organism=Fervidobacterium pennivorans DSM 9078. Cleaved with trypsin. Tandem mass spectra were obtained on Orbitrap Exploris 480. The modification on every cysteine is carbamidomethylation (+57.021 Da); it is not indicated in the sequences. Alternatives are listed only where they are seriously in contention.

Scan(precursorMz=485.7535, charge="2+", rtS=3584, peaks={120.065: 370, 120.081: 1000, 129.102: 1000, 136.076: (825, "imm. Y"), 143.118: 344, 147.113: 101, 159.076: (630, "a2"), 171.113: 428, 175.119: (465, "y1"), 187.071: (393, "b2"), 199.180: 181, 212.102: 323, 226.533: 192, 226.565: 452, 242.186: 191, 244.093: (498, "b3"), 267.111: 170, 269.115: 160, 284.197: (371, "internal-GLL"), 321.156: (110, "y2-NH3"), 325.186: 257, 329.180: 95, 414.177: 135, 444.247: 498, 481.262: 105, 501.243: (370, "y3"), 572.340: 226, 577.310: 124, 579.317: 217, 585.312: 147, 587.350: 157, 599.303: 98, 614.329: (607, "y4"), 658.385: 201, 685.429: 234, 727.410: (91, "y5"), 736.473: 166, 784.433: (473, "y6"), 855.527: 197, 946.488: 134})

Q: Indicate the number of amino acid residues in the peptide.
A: Residue count: 8.

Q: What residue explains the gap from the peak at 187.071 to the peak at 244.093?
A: The spacing of 57.022 matches glycine (G), whose residue mass is 57.021.

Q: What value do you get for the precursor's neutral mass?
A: Result 969.492 Da; calc: (m/z − 1.00728) × 2.

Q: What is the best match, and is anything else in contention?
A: {"DAGLLYYR": 0.99}

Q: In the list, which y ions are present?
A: y1, y3, y4, y5 and y6.

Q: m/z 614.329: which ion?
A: m/z 614.329 is identified as y4, representing the last 4 residues (LYYR), charge 1+.

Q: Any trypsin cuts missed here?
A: No site was missed.